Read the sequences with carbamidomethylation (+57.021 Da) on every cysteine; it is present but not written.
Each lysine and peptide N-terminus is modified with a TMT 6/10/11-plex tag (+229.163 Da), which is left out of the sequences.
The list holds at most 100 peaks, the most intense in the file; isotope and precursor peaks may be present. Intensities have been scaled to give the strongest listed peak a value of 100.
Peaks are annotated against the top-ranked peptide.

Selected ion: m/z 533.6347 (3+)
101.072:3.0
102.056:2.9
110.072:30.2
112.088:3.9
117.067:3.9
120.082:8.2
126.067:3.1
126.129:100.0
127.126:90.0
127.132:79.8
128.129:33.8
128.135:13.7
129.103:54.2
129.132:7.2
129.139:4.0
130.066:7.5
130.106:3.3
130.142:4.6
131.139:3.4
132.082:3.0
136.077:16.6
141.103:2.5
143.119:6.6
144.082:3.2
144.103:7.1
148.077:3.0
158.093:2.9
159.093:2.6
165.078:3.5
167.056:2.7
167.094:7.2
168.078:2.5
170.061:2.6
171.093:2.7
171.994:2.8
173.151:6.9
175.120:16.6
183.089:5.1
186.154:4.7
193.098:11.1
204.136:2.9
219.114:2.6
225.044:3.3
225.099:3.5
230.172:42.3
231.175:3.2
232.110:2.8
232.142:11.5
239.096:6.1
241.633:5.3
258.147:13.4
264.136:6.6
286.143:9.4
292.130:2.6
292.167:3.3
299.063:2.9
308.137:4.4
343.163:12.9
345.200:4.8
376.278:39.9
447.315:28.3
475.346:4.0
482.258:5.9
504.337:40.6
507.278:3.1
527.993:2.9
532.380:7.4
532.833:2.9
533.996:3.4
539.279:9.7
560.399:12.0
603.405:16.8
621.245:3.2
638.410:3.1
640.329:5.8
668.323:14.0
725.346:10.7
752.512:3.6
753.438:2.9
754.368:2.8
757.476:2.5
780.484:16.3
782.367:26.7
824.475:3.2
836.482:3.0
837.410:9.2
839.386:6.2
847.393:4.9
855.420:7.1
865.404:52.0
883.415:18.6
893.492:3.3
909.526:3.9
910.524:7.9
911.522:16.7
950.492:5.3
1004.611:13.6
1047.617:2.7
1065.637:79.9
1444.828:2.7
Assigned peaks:
immonium E	102.06
immonium H	110.07
tag reporter	126.13
tag reporter	127.13
tag reporter	127.13
tag reporter	128.13
tag reporter	128.14
tag reporter	129.13
tag reporter	129.14
tag reporter	130.14
tag reporter	131.14
whole tag	230.17
whole tag 13C	231.18
b2^2+	241.63
b1	345.20
y1	376.28
y2	447.32
b2	482.26
y3	504.34
b3	539.28
y4	603.41
a4	640.33
b4	668.32
b5	725.35
a6	754.37
b6	782.37
a7	855.42
b7-18	865.40
b7	883.42
Best match: DHGEGGTLVGAK (very strong)
Modifications: only the fixed ones
Formula: C63[13C]8H117N17[15N]2O22
Protein match: Orotate phosphoribosyltransferase (pyrE, Q0KF45)
Species: Cupriavidus necator
Measured neutral mass: 1597.882 Da

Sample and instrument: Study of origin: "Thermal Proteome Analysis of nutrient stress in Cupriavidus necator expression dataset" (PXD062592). Sample organism: Cupriavidus necator H16. Conditions of this sample: strain: H16; material: cells. Digestion: trypsin. Instrument | Q Exactive. Fragment peaks have been charge-reduced to 1+ wherever their charge could be determined.